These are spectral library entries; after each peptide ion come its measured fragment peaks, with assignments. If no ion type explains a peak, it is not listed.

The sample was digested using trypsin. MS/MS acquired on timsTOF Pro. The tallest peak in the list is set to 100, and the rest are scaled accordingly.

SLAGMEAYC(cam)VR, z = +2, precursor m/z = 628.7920
261.090 7 int. ME
311.173 8 b4-18
329.179 15 b4
389.146 5 int. AGME
434.218 23 y3
520.216 7 y9-17^2
597.279 32 y4
668.318 64 y5
779.348 11 y6-18
797.359 84 y6
928.401 52 y7
985.421 100 y8
1056.460 91 y9
Reliability: very strong